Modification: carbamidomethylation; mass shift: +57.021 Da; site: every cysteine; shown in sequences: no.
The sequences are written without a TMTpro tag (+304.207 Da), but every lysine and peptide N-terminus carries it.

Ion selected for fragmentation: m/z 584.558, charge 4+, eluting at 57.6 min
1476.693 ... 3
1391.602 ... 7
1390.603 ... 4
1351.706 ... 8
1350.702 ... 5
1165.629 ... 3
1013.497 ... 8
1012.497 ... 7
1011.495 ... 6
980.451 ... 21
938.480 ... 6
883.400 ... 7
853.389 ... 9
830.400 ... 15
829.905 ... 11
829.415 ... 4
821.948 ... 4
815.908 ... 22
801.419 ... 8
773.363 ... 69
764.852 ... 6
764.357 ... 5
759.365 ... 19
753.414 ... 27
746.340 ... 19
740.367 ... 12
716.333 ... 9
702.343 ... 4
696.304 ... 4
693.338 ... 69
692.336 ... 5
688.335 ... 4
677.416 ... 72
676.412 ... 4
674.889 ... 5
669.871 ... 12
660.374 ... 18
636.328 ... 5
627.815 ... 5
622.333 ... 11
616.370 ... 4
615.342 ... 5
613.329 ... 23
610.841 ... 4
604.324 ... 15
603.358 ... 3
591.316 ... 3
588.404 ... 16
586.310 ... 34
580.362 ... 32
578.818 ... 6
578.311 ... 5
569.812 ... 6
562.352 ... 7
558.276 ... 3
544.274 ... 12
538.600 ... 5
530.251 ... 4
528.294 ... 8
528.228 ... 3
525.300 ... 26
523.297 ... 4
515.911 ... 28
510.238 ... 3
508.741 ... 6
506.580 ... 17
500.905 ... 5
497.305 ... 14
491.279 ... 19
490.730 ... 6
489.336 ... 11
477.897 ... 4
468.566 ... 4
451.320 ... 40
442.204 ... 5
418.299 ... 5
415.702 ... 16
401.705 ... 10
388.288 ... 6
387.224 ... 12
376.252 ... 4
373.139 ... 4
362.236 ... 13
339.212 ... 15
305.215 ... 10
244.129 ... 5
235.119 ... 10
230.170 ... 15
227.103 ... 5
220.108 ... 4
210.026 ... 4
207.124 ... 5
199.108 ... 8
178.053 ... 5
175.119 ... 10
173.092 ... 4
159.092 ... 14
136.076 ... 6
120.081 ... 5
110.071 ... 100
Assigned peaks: y1 +K at 451.320; y2 +E at 580.362; y3 +P at 677.416; y3++ at 339.212; y7++ at 610.841; y8++ +V at 660.374; y9++ +W at 753.414; y10++ +H at 821.948; b1 +A at 376.252; b2 +D at 491.279; b3 +S at 578.311; b4 +D at 693.338; b5 +H at 830.400; b5++ at 415.702; b6++ +W at 508.741; b7++ +V at 558.276; b8++ +R at 636.328; b9+++ +C at 477.897; b10++ +N at 773.363; b10+++ at 515.911; b11++ +L at 829.905; y2-H2O at 562.352; b8-NH3++ at 627.815; b10-H2O++ at 764.357; b10-NH3++ at 764.852; PE-CO internal at 199.108; PE internal at 227.103; VRCN internal at 530.251; imm H at 110.071; imm W at 159.092; cleaved tag at 305.215
Potential peptides:
* ADSDHWVRCNLPEK: very strong, 99%
Mods: only the fixed ones
Molecular formula: C89[13C]14H161N25[15N]4O30S
Theoretical neutral mass: 2334.2036 Da
Explained intensity: 51%
Backbone bonds with an ion: 13 of 13
Residues the ladder does not order: none

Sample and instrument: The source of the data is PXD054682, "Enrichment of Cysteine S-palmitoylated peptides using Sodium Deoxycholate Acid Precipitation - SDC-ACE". The study's record names Acyrthosiphon pisum and Mus musculus. Conditions of this sample: material: tissue membrane protein fraction (pooled TMT mix of six tissues); tmt channels: kidney, heart, brain, liver, brown adipose tissue, white adipose tissue (2 replicates each), tissue mixture; extract: SDC-ACE enriched de-palmitoylated peptides; method: TMTpro labelling, high pH RP fractionation, Orbitrap Exploris 480, HCD; fraction: high pH fraction 05. The enzyme used for digestion was trypsin. Peptide fragmentation: HCD.